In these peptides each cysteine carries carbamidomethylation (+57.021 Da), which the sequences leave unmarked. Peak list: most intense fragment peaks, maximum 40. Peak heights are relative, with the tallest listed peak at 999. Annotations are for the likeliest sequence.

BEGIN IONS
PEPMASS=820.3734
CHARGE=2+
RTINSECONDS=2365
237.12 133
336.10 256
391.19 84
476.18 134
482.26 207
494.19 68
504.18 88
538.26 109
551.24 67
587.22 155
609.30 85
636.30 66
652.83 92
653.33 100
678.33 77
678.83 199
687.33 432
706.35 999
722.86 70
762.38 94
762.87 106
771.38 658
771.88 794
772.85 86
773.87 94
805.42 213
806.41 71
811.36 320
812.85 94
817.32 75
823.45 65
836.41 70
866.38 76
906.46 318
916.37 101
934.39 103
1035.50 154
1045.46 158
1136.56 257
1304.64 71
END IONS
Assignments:
y3 +SER 391.19
y4 +F 538.26
y5 +A 609.30
y6 +P 706.35
y7 +V 805.42
y8 +T 906.46
y9 +E 1035.50
y10 +T 1136.56
y12 +PA 1304.64
y12^2+ 652.83
b3 +PAS[Phospho] 336.10
b5 +PA 504.18
b9 934.39
y13-98^2+ 687.33
y14-98^2+ 722.86
b6-18 587.22
b7-98 636.30
b8-18 817.32
b9-98 836.41
b9-18 916.37
precursor-98^2+ 771.38
precursor-18^2+ 811.36
y12^2+ M+1 653.33
precursor-98^2+ M+1 771.88
Rank 1: PAS[Phospho]PATETVPAFSER (confidence 99%)
Modified residues: phosphorylation on S3 | Molecular formula: C68H107N18O27P | Precursor error: +1.9 ppm | Matched intensity: 77% | Bonds covered: 9 of 14 | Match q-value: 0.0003 | Protein match: Staphylococcal nuclease domain-containing protein 1 (SND1, Q7KZF4) | Location: 424-438 | Species: Homo sapiens | Order not shown by the fragments: P1-S3, P4-A5, S13-R15

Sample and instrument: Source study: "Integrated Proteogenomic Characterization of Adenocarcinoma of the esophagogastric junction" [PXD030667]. Species: Homo sapiens. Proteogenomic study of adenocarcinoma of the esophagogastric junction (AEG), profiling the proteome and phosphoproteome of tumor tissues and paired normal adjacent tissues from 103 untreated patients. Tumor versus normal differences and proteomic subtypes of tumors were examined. Protease for the digest: trypsin. The experiment used autoflex as its mass spectrometer.